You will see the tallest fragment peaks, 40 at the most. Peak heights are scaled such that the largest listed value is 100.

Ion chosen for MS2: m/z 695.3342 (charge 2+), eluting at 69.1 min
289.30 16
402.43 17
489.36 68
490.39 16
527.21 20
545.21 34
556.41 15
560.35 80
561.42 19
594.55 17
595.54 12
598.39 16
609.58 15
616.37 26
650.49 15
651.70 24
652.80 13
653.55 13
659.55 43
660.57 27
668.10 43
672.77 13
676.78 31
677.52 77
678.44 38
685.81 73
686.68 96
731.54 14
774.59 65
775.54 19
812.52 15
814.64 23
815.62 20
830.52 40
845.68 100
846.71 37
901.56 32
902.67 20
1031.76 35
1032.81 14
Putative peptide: ATDAE(+57.02)ADVASLNR
Estimated confidence: 75%
Next best: ATD(+57.02)AEADVASLNR [15%]
The fragments leave the site open.
Annotation (best match): 289.30 (y2), 402.43 (y3), 489.36 (y4), 560.35 (y5), 659.55 (y6), 774.59 (y7), 845.68 (y8), 1031.76 (y9), 609.58 (y11²⁺), 545.21 (b5), 616.37 (b6), 731.54 (b7), 830.52 (b8), 901.56 (b9), 527.21 (b5-H2O), 598.39 (b6-H2O), 812.52 (b8-H2O), 686.68 (prec-H2O²⁺), 490.39 (y4 13C), 561.42 (y5 13C), 775.54 (y7 13C), 846.71 (y8 13C), 902.67 (b9 13C), 1032.81 (y9 13C)

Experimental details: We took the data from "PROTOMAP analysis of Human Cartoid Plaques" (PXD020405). Organism(s): Homo sapiens. Conditions of this sample: material: carotid atherosclerotic plaque tissue; clinical group: carotid atherosclerosis; method: SDS-PAGE in-gel tryptic digest, label-free LC-MS/MS; fraction: gel band 13. Enzyme: trypsin. Fragmentation by CID. Low-resolution MS/MS; allow 0.5 m/z on fragment masses.